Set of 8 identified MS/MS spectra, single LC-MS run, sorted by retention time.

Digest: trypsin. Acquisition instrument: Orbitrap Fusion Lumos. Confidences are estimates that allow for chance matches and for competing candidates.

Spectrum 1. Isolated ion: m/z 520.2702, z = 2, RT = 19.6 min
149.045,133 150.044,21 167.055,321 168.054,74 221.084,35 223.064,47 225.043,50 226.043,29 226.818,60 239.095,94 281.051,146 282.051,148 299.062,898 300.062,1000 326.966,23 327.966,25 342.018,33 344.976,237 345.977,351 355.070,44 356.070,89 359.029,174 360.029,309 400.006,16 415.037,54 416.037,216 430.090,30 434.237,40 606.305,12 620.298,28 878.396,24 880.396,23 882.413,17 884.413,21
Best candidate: [+304.2071]-DADGTTR, highly likely, 90%
Calculated monoisotopic mass: 1038.5266 Da; Bonds covered: 2 of 6; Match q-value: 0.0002
Assignments: y4 at 434.237 | y6 at 620.298 | b3 at 606.305

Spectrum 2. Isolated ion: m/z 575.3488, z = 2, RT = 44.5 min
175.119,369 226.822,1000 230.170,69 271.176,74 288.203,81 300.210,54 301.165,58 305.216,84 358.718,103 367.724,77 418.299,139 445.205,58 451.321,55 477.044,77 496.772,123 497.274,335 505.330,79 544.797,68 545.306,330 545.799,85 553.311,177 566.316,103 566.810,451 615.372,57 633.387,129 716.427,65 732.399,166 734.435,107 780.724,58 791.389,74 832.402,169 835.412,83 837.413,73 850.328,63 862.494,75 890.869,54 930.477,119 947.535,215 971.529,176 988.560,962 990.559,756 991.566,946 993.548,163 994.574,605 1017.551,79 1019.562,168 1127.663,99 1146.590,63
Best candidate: [+304.2071]-LSQTQLR, highly likely, 90%
Calculated monoisotopic mass: 1148.6838 Da; Bonds covered: 6 of 6; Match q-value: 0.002
Assignments: y1 at 175.119 | y6 at 732.399 | b1 at 418.299 | b3 at 633.387 | b4 at 734.435 | whole tag at 305.216 | y2 at 288.203 | b2 at 505.330 | b5 at 862.494 | y2-17 at 271.176 | b4-18 at 716.427 | b3-18 at 615.372

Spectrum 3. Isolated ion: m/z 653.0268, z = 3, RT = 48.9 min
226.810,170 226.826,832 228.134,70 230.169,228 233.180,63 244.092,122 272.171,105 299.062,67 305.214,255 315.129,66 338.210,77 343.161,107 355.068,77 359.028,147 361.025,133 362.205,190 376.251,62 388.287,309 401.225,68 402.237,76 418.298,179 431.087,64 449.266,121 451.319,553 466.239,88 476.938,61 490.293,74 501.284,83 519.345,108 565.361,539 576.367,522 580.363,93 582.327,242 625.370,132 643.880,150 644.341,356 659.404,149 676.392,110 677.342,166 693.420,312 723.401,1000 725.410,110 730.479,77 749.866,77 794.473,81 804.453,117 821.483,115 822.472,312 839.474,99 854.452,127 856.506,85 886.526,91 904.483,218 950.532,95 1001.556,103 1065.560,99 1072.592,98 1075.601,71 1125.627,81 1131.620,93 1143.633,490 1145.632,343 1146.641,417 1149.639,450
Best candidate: [+304.2071]-LTGM[+15.9949]VQDAQQNK[+304.2071], almost certain, 99%
Calculated monoisotopic mass: 1956.0596 Da; Bonds covered: 11 of 11; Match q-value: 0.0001
Assignments: b4 at 723.401 | y1 at 451.319 | y2 at 565.361 | b3 at 576.367 | y3 at 693.420 | b5 at 822.472 | whole tag at 305.214 | b1 at 418.298 | b4-64 at 659.404 | b5-18 at 804.453 | y4 at 821.483 | y3-17 at 676.392 | b2 at 519.345 | internal VQD at 343.161 | b7-64 at 1001.556 | b7 at 1065.560 | b8-64 at 1072.592 | b6 at 950.532 | b6-64 at 886.526 | a5 at 794.473 | internal QDA at 315.129

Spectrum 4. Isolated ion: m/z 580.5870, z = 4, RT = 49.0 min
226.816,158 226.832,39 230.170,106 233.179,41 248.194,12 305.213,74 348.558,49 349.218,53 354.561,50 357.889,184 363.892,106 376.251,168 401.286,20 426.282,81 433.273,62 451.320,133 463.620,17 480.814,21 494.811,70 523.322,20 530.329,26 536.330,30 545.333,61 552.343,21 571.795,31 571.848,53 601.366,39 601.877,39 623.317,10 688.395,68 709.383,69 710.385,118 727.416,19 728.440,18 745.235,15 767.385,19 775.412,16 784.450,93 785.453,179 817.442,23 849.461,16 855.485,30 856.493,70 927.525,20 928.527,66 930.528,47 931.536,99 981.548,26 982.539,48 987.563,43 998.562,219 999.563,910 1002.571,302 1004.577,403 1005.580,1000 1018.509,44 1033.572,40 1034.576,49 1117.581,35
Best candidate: [+304.2071]-K[+304.2071]NHTIVSNESAEIIR, highly likely, 90%
Calculated monoisotopic mass: 2318.3203 Da; Bonds covered: 11 of 14; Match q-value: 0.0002
Assignments: b4(3+) at 363.892 | b2(2+) at 426.282 | whole tag at 305.213 | b3(2+) at 494.811 | y6 at 688.395 | b4(2+) at 545.333 | y9 at 1018.509 | y5 at 601.366 | b5(2+) at 601.877 | y10 at 1117.581 | b4-18(2+) at 536.330 | y4 at 530.329 | y7 at 817.442 | y3 at 401.286 | b7(3+) at 463.620

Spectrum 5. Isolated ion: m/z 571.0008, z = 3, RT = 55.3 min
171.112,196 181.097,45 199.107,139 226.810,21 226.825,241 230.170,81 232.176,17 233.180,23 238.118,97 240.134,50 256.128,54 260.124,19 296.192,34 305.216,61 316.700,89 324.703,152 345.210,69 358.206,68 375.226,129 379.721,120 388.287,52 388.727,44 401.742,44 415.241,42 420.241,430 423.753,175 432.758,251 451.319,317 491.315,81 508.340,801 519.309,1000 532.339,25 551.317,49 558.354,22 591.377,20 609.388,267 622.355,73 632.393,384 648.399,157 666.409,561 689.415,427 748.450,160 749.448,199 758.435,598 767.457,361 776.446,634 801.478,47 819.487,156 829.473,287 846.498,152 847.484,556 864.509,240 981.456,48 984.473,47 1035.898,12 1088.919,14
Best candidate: [+304.2071]-DVLGSAPTGTGK[+304.2071], almost certain, 99%
Calculated monoisotopic mass: 1709.9809 Da; Bonds covered: 11 of 11; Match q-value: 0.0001
Assignments: b2 at 519.309 | y2 at 508.340 | b5 at 776.446 | b5-18 at 758.435 | y4 at 666.409 | b6 at 847.484 | b1 at 420.241 | b4 at 689.415 | b3 at 632.393 | y5 at 767.457 | y1 at 451.319 | b6-18 at 829.473 | y3 at 609.388 | y6(2+) at 432.758 | y6 at 864.509 | y5-18 at 749.448 | internal LG at 171.112 | y6-18(2+) at 423.753 | a5 at 748.450 | y4-18 at 648.399 | a6 at 819.487 | y4-18(2+) at 324.703 | y6-18 at 846.498 | internal PT at 199.107 | y5-18(2+) at 375.226 | internal SAP-18 at 238.118 | a2 at 491.315 | whole tag at 305.216 | internal SAP at 256.128 | internal PT-18 at 181.097 | y3-18(2+) at 296.192 | y3-18 at 591.377 | internal TGT at 260.124

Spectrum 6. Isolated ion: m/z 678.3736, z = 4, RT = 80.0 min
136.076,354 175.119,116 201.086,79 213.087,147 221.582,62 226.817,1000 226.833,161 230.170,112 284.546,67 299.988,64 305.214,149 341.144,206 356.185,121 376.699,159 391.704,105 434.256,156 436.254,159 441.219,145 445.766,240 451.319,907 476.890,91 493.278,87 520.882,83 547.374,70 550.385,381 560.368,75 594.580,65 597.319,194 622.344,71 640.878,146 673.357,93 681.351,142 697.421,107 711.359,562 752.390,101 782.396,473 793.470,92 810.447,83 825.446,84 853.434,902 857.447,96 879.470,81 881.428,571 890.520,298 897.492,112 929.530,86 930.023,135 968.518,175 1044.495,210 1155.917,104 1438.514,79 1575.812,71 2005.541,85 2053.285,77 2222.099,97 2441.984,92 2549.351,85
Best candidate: [+304.2071]-EYNAAPPLQGFGISAPDQVK[+304.2071], highly likely, 90%
Calculated monoisotopic mass: 2709.4623 Da; Bonds covered: 9 of 19; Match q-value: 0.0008
Assignments: y1 at 451.319 | b5 at 853.434 | b3 at 711.359 | b4 at 782.396 | y2 at 550.385 | immonium Y at 136.076 | y5 at 890.520 | y5(2+) at 445.766 | internal PDQ at 341.144 | b2 at 597.319 | internal PPLQ at 436.254 | b1 at 434.256 | whole tag at 305.214 | internal PD at 213.087 | y4 at 793.470 | internal PPLQG at 493.278 | y15(2+) at 929.530

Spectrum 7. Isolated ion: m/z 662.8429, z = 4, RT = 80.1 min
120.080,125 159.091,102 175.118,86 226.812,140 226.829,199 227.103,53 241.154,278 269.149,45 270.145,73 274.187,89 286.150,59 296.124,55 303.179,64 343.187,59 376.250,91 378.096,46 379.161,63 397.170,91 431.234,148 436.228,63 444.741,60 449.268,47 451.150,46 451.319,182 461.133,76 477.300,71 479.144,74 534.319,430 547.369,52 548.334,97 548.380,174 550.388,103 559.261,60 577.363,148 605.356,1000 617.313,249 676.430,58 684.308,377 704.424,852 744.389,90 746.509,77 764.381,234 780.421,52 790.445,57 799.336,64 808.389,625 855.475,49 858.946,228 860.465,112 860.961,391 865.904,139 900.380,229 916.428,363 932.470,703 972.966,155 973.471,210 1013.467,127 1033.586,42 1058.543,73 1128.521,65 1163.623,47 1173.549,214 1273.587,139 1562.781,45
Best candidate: [+304.2071]-ATGAVITDWRPEDPAFWQQR, almost certain, 99%
Calculated monoisotopic mass: 2647.3468 Da; Bonds covered: 15 of 19; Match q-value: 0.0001
Assignments: b4 at 605.356 | b5 at 704.424 | y7 at 932.470 | y12(2+) at 808.389 | b3 at 534.319 | y14(2+) at 916.428 | y4 at 617.313 | y5 at 764.381 | b13(2+) at 858.946 | y15(2+) isotope at 973.471 | y15(2+) at 972.966 | a4 at 577.363 | y3 at 431.234 | y10 at 1273.587 | y13(2+) at 865.904 | immonium F at 120.080 | immonium W at 159.091 | b1 at 376.250 | y1 at 175.118 | b2 at 477.300 | y2 at 303.179 | internal TDWR at 559.261 | internal WR at 343.187 | y2-17 at 286.150 | a5 at 676.430 | internal PE at 227.103 | b8 at 1033.586

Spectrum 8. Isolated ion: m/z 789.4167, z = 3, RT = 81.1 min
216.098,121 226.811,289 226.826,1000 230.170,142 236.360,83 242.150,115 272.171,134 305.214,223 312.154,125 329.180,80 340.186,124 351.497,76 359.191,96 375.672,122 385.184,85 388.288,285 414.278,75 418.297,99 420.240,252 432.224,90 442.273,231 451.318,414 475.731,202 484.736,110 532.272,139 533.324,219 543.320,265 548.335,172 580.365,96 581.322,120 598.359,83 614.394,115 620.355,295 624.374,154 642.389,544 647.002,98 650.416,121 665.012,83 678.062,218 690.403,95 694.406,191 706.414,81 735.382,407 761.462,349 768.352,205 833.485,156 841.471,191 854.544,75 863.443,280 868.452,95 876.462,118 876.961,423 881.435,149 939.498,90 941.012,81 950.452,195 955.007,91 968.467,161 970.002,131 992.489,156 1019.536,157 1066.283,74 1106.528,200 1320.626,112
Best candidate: [+304.2071]-NM[+15.9949]SDLSLETTLFNEK[+304.2071], highly likely, 90%
Calculated monoisotopic mass: 2365.2332 Da; Bonds covered: 7 of 14; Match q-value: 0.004
Assignments: y1 at 451.318 | whole tag at 305.214 | b4 at 768.352 | b6-18 at 950.452 | y3 at 694.406 | y4 at 841.471 | b6 at 968.467 | b5 at 881.435 | y2 at 580.365